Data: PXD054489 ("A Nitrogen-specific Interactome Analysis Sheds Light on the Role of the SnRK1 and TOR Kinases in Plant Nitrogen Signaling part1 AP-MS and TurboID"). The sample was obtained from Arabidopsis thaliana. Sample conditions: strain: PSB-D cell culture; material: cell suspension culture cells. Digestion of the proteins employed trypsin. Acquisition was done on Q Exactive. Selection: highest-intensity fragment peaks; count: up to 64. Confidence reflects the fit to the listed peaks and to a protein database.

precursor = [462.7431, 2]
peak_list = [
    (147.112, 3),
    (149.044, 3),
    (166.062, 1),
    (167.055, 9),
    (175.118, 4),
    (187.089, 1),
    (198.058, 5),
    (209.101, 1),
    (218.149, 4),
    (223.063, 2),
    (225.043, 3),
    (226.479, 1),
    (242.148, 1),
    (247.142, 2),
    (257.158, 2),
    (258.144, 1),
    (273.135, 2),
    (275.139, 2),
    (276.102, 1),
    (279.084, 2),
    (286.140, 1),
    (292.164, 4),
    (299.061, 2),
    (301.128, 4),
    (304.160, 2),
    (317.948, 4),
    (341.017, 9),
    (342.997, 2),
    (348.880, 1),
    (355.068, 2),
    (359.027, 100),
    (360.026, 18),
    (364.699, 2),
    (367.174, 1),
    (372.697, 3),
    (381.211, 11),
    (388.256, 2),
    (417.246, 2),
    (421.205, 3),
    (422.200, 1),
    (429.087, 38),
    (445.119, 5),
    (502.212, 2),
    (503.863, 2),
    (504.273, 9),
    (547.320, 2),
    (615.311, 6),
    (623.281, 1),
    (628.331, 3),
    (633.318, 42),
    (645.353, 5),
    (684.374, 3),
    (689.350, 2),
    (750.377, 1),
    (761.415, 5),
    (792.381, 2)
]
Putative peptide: YKESLER (99%)
PTMs: none
Chemical formula: C40H65N11O14
Theoretical neutral mass: 923.4712 Da
Precursor mass error: +0.4 ppm
Backbone bonds with an ion: 6 of 6
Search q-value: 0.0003
Measured neutral mass: 923.472 Da
Order not fixed by the main ion series: none
Marked peaks: 175.118 = y1 +R, 304.160 = y2 +E, 417.246 = y3 +L, 504.273 = y4 +S, 633.318 = y5 +E, 761.415 = y6 +K, 381.211 = y6++, 292.164 = b2 +YK, 421.205 = b3 +E, 750.377 = b6 +SLE, 615.311 = y5-H2O, 372.697 = y6-NH3++, 275.139 = b2-NH3, 367.174 = b6-NH3++